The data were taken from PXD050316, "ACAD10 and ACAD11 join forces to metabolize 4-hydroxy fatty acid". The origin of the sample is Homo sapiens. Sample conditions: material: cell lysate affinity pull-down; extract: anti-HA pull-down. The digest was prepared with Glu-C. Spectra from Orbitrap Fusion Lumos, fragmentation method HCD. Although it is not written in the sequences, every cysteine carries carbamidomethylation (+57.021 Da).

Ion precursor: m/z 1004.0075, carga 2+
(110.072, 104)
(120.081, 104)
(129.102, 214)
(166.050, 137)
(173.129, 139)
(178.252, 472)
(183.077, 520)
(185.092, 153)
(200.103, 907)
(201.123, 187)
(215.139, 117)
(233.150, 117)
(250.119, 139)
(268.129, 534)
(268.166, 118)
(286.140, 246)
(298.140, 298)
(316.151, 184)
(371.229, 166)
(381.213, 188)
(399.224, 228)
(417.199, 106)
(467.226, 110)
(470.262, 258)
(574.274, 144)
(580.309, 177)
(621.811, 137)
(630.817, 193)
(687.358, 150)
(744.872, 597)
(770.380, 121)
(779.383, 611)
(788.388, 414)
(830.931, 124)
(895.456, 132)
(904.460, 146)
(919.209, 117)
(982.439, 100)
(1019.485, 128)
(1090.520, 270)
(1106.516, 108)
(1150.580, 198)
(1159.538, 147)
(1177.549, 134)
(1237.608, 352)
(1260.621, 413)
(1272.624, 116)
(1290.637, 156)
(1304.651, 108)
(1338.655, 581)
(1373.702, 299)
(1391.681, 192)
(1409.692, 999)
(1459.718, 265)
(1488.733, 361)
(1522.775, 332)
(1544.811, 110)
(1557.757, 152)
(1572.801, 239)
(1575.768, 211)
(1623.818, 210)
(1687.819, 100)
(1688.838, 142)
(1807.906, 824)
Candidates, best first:
  AQPSTIATSMRDSLIDSLT - 99%
Monoisotopic mass: 2005.9990 Da
Precursor mass error: +0.7 ppm
Intensity explained: 56%
Cleavages seen: 11 of 18
Species: Homo sapiens
Order not shown by the fragments: A1-Q2, P3-S4, M10-L14, L18-T19
Matched peaks:
(110.072, 104) = ?
(120.081, 104) = ?
(129.102, 214) = ?
(166.050, 137) = ?
(173.129, 139) = int(SL-CO)
(178.252, 472) = ?
(183.077, 520) = b(2)-NH3
(185.092, 153) = int(PS)
(200.103, 907) = b(2)
(201.123, 187) = int(SL)
(215.139, 117) = y(2)-H2O
(233.150, 117) = y(2)
(250.119, 139) = ?
(268.129, 534) = int(PST-H2O)
(268.166, 118) = ?
(286.140, 246) = int(PST)
(298.140, 298) = int(DSL-H2O)
(316.151, 184) = int(DSL)
(371.229, 166) = ?
(381.213, 188) = ?
(399.224, 228) = int(PSTI)
(417.199, 106) = y(4)-H2O
(467.226, 110) = b(5)-H2O
(470.262, 258) = int(PSTIA)
(574.274, 144) = ?
(580.309, 177) = b(6)-H2O
(621.811, 137) = ?
(630.817, 193) = ?
(687.358, 150) = ?
(744.872, 597) = ?
(770.380, 121) = ?
(779.383, 611) = ?
(788.388, 414) = ?
(830.931, 124) = ?
(895.456, 132) = y(17)-H2O++
(904.460, 146) = y(17)++
(919.209, 117) = ?
(982.439, 100) = ?
(1019.485, 128) = ?
(1090.520, 270) = ?
(1106.516, 108) = ?
(1150.580, 198) = y(10)
(1159.538, 147) = ?
(1177.549, 134) = ?
(1237.608, 352) = y(11)
(1260.621, 413) = ?
(1272.624, 116) = ?
(1290.637, 156) = ?
(1304.651, 108) = ?
(1338.655, 581) = y(12)
(1373.702, 299) = ?
(1391.681, 192) = y(13)-H2O
(1409.692, 999) = y(13)
(1459.718, 265) = b(14)
(1488.733, 361) = ?
(1522.775, 332) = y(14)
(1544.811, 110) = a(15)
(1557.757, 152) = ?
(1572.801, 239) = b(15)
(1575.768, 211) = ?
(1623.818, 210) = y(15)
(1687.819, 100) = b(16)
(1688.838, 142) = ?
(1807.906, 824) = y(17)